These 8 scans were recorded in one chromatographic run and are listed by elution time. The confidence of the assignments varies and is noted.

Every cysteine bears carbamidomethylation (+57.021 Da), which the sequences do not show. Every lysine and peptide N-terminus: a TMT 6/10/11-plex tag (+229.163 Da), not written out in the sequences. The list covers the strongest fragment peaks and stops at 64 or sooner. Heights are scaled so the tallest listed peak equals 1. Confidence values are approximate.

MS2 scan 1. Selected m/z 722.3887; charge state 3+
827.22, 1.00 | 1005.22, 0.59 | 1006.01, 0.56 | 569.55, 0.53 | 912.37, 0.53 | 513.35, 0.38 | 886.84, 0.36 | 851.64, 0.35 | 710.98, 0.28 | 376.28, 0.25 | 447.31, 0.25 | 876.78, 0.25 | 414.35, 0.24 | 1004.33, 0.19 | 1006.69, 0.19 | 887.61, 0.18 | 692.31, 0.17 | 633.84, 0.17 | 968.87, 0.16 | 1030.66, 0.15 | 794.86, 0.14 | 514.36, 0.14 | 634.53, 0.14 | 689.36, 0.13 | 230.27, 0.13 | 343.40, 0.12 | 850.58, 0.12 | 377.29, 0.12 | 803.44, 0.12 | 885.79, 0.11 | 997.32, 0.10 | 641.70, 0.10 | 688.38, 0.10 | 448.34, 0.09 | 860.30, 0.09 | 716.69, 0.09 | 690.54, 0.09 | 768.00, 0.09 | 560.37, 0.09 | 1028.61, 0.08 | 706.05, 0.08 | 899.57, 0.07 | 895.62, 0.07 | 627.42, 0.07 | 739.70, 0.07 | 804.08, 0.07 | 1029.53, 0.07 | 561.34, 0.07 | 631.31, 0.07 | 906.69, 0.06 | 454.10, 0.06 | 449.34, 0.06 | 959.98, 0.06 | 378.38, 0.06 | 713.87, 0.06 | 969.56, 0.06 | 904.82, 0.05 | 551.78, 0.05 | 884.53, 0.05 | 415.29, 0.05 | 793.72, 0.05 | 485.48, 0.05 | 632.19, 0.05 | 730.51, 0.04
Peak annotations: none made
Proposed sequence: unknown

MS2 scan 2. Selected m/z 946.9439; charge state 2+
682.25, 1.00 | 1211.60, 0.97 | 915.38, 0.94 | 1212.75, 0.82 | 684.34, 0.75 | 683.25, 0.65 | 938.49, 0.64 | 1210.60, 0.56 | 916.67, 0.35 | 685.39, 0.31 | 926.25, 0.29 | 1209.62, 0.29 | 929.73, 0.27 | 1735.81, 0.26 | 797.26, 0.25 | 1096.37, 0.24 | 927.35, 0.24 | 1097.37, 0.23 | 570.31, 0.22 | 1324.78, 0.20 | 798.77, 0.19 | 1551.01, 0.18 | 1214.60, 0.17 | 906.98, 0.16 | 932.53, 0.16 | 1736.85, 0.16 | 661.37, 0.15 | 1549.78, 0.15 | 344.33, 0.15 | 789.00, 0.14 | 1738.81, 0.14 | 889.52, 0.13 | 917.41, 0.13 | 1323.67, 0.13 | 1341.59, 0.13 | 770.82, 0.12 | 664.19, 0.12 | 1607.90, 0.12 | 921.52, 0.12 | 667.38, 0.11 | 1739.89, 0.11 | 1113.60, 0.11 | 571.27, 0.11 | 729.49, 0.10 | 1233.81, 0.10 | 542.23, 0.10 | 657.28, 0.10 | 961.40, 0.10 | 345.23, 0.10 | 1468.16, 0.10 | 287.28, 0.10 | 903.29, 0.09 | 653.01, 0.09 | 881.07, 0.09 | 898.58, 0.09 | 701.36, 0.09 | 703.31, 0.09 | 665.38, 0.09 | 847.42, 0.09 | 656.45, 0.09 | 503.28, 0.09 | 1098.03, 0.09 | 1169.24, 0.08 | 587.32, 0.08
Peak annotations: 682.25 y5, 797.26 y6 +D, 926.25 y7 +E, 1209.62 y9 +PW, 1323.67 y10 +N, 1549.78 y12 +PE, 287.28 b1 +G, 344.33 b2 +G, 570.31 b4 +PE, 684.34 b5 +N, 1096.37 b8 +PWE, 1211.60 b9 +D, 664.19 y5-H2O, 667.38 b5-NH3, 542.23 a4, 656.45 a5, 571.27 b4 isotope, 685.39 b5 isotope, 1212.75 b9 isotope
Proposed sequence: GGPENPWEDSWSFR
Conf.: 99%
Mods: only the fixed ones | Elemental formula: C83[13C]4H118N21[15N]O26 | Cleavages seen: 7 of 13 | From protein: Dipeptidyl-peptidase 4 (PAPYR_119, A0ABQ8UZB7) | Order not fixed by the main ion series: P3-E4, P6-W7, S10-R14

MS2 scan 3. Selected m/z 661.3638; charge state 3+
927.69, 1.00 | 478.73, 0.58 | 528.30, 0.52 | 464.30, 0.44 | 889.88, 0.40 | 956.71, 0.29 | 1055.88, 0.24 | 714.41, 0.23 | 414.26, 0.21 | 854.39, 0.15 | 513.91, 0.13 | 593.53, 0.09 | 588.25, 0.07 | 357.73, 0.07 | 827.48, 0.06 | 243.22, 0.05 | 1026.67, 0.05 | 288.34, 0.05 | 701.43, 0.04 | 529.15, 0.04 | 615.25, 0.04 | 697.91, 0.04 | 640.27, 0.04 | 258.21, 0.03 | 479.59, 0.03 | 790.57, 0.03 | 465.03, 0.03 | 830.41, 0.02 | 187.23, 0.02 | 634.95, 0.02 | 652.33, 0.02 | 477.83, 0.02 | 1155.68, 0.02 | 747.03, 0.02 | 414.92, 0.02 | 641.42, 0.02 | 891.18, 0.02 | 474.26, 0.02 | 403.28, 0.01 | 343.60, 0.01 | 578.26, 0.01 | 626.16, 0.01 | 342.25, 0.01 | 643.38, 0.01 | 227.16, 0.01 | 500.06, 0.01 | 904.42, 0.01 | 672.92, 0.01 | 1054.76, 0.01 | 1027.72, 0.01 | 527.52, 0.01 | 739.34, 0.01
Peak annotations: 288.34 y2 +LR, 588.25 y5 +NAD, 701.43 y6 +L, 830.41 y7 +E, 927.69 y8 +P, 464.30 y8²⁺, 1026.67 y9 +V, 513.91 y9²⁺, 1155.68 y10 +Q[Deamidated], 634.95 y11²⁺ +L, 615.25 b4, 714.41 b5 +V, 827.48 b6 +L, 414.26 b6²⁺, 956.71 b7 +Q[Deamidated], 478.73 b7²⁺, 1055.88 b8 +V, 528.30 b8²⁺, 697.91 b11²⁺ +PEL, 790.57 b13²⁺ +NA, 1027.72 y9 isotope
Proposed sequence: AAQDVLQ[Deamidated]VPELNADLR
Conf.: 40%

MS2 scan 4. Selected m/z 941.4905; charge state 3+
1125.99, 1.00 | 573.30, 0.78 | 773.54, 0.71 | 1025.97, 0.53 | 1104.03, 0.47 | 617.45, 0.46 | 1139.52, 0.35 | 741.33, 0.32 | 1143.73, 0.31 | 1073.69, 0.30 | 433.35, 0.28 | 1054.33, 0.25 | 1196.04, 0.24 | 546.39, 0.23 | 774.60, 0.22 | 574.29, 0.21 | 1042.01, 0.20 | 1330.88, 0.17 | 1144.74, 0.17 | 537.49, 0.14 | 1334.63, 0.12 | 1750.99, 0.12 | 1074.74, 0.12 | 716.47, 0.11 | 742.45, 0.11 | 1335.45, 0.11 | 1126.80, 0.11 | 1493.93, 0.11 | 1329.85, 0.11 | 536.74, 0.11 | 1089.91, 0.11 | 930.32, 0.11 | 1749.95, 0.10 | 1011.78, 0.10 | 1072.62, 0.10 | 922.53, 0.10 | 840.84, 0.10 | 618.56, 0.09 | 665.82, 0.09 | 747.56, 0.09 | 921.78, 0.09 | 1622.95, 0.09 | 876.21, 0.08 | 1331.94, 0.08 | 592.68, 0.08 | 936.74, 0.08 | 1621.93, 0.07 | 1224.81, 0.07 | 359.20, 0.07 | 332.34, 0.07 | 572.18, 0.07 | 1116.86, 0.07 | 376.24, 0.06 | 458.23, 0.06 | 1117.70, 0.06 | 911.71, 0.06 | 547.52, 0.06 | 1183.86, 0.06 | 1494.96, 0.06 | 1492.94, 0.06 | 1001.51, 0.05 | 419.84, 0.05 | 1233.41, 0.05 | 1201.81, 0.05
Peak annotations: 376.24 y1 +K, 433.35 y2 +G, 546.39 y3 +L, 617.45 y4 +A, 716.47 y5 +V, 773.54 y6 +G, 936.74 y7 +Y, 1073.69 y8 +H, 537.49 y8²⁺, 1201.81 y9 +Q, 1330.88 y10 +E, 1493.93 y11 +Y, 747.56 y11²⁺, 840.84 y12²⁺ +W, 1750.99 y13 +A, 876.21 y13²⁺, 911.71 y14²⁺ +A, 1042.01 y16²⁺ +PY, 1125.99 y18²⁺ +PA, 359.20 b1 +E, 458.23 b2 +V, 573.30 b3 +D, 741.33 b5 +PA, 419.84 b6²⁺ +P, 1001.51 b7 +Y, 1072.62 b8 +A, 1143.73 b9 +A, 1492.94 b11 +WY, 1621.93 b12 +E, 1749.95 b13 +Q, 1025.97 b15²⁺ +HY, 1054.33 b16²⁺ +G, 1104.03 b17²⁺ +V, 1139.52 b18²⁺ +A, 1196.04 b19²⁺ +L, 665.82 y10²⁺ or b10²⁺, 547.52 y3 isotope, 574.29 b3 isotope, 618.56 y4 isotope, 742.45 b5 isotope, 774.60 y6 isotope, 1074.74 y8 isotope, 1144.74 b9 isotope, 1331.94 y10 isotope, 1494.96 y11 isotope, 1622.95 b12 isotope
Proposed sequence: EVDPAPYAAWYEQHYGVALGK
Conf.: 99%
Mods: only the fixed ones | Elemental formula: C127[13C]8H194N28[15N]2O36 | Cleavages seen: 19 of 20 | From protein: 40S ribosomal protein S8 (PAPYR_8712, A0ABQ8UH82) | Order not fixed by the main ion series: P4-A5

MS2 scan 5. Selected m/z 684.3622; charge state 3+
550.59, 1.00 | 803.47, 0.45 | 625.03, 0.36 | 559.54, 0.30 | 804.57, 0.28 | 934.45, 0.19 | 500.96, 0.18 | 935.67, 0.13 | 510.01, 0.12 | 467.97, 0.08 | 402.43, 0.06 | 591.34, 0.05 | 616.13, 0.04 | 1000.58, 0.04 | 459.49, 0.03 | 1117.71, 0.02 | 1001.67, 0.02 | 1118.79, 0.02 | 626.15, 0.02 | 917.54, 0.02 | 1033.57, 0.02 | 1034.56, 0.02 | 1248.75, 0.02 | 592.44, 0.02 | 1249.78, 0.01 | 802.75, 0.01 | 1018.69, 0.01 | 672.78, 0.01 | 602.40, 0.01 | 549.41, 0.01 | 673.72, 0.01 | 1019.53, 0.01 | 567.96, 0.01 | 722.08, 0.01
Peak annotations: 591.34 y5, 803.47 y7 +PD, 934.45 y8 +M, 467.97 y8²⁺, 1033.57 y9 +V, 602.40 b4, 917.54 b7 +SDL, 1018.69 b8 +T, 510.01 b8²⁺, 1117.71 b9 +V, 559.54 b9²⁺, 1248.75 b10 +M, 625.03 b10²⁺, 1000.58 b8-H2O, 500.96 b8-H2O²⁺, 550.59 b9-H2O²⁺, 592.44 y5 isotope, 1001.67 b8-H2O isotope, 1249.78 b10 isotope
Proposed sequence: SITASDLTVMPDPATFR
Conf.: 90%
Mods: only the fixed ones | Elemental formula: C87[13C]4H148N21[15N]O29S | Cleavages seen: 6 of 16 | From protein: Glutamine synthetase (PAPYR_6825, A0ABQ8UJ02) | Order not fixed by the main ion series: S1-A4, S5-L7, P11-D12, P13-R17

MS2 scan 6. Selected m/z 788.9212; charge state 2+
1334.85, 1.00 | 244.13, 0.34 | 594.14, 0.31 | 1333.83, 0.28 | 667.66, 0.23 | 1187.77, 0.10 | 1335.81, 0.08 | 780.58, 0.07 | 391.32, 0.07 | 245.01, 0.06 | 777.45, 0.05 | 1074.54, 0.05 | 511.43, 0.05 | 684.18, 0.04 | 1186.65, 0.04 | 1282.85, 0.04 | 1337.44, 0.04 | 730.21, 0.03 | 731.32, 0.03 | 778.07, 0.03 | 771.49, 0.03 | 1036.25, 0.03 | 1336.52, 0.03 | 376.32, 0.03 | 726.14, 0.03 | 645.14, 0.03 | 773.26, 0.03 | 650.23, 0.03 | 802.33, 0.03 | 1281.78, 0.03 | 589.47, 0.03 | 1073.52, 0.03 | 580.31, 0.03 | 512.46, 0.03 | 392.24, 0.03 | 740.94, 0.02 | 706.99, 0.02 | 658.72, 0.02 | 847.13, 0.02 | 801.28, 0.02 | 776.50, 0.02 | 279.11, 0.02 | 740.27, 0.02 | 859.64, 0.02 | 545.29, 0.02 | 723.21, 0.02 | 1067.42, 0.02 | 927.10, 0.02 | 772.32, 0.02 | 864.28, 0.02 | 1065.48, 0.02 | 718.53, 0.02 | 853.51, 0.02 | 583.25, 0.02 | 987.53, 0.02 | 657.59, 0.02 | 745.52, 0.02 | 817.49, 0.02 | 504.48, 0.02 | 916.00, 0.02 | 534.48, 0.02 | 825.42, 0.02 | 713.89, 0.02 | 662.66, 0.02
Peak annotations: 244.13 y2 +PQ, 391.32 y3 +F, 776.50 y7, 801.28 b6, 1073.52 b9 +GSQ, 1186.65 b10 +L, 1333.83 b11 +F, 1187.77 y11-H2O, 392.24 y3 isotope
Proposed sequence: AATAWAGSQLFPQ
Conf.: 50%

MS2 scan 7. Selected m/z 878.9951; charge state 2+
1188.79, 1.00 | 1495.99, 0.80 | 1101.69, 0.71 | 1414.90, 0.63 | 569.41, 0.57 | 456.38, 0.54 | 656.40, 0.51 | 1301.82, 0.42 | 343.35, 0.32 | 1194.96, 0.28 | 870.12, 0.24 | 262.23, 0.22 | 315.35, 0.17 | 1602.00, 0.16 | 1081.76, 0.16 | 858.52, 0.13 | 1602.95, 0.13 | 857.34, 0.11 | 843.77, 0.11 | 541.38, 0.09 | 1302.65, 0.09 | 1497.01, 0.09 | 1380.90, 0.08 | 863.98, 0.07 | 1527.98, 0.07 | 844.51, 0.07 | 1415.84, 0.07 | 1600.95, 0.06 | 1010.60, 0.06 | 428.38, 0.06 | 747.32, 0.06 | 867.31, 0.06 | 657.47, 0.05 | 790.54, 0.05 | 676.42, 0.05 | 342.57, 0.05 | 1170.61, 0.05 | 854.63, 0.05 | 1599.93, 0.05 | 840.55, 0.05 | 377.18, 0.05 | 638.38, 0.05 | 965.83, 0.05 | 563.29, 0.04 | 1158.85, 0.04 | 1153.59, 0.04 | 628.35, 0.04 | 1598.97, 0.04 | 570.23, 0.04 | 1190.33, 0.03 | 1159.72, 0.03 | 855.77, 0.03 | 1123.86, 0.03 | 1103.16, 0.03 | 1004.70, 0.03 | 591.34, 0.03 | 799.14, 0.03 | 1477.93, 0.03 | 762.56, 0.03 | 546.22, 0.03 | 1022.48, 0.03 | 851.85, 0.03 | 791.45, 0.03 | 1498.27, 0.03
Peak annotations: 262.23 y2 +SR, 377.18 y3 +D, 563.29 y4 +W, 676.42 y5 +L, 1004.70 y8 +EQA, 1101.69 y9 +P, 1188.79 y10 +S, 1301.82 y11 +L, 1414.90 y12 +L, 343.35 b1 +I, 456.38 b2 +L, 569.41 b3 +L, 656.40 b4 +S, 1010.60 b7 +PEQ, 1081.76 b8 +A, 1194.96 b9 +L, 1380.90 b10 +W, 1495.99 b11 +D, 546.22 y4-NH3, 857.34 y7-H2O, 858.52 y7-NH3, 1170.61 y10-H2O, 1477.93 b11-H2O, 315.35 a1, 428.38 a2, 541.38 a3, 854.63 a6, 870.12 precursor-H2O²⁺, 570.23 b3 isotope, 657.47 b4 isotope, 1302.65 y11 isotope, 1415.84 y12 isotope, 1497.01 b11 isotope
Proposed sequence: ILLSPEQALWDSR
Conf.: 99%
Mods: only the fixed ones | Elemental formula: C77[13C]4H130N19[15N]O23 | Cleavages seen: 10 of 12 | From protein: Stalled ribosome sensor GCN1-like HEAT repeats region domain-containing protein (PAPYR_2126, A0ABQ8UUW6) | Order not fixed by the main ion series: E6-Q7, S12-R13

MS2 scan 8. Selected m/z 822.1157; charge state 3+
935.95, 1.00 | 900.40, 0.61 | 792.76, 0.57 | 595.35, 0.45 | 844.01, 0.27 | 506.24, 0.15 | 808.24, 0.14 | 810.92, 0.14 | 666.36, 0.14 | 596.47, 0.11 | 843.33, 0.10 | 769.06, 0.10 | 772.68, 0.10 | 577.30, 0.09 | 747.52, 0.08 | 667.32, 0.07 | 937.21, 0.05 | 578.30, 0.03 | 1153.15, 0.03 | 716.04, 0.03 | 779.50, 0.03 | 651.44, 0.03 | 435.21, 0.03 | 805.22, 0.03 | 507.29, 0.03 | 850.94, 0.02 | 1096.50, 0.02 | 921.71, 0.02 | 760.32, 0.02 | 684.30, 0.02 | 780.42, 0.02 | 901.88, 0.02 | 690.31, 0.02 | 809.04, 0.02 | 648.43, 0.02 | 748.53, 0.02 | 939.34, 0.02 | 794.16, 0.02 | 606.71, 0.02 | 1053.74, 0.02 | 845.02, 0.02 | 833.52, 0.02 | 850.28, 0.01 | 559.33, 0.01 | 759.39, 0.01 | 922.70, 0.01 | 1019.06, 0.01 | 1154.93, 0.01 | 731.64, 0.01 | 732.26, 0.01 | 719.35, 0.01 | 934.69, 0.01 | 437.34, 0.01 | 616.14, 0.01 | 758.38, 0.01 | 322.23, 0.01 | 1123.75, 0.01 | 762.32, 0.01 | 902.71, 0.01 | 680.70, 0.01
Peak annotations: 595.35 y6, 666.36 y7 +A, 779.50 y8 +L, 921.71 y10 +AA, 810.92 y17²⁺, 577.30 b3 +FAE, 747.52 b5 +AV, 651.44 b11²⁺, 716.04 b12²⁺ +E, 772.68 b13²⁺ +L, 808.24 b14²⁺ +A, 843.33 b15²⁺ +A, 900.40 b16²⁺ +L, 935.95 b17²⁺ +A, 578.30 b3 isotope, 596.47 y6 isotope, 667.32 y7 isotope, 748.53 b5 isotope, 780.42 y8 isotope, 922.70 y10 isotope
Proposed sequence: FAEAVPEGSLAELAALAPSHLAA
Conf.: 90%
Mods: only the fixed ones | Elemental formula: C109[13C]4H179N26[15N]O34 | Cleavages seen: 10 of 22 | Order not fixed by the main ion series: F1-E3, A4-V5, E7-A11, P18-A23

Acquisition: organism=Paratrimastix pyriformis. Recorded for this sample: material: cells; tmt channels: differential centrifugation subcellular fractions (LOPIT). Proteins were subjected to digestion with trypsin. Data were collected with CID fragmentation on Orbitrap Fusion. MS2 resolution: low (0.5 m/z tolerance).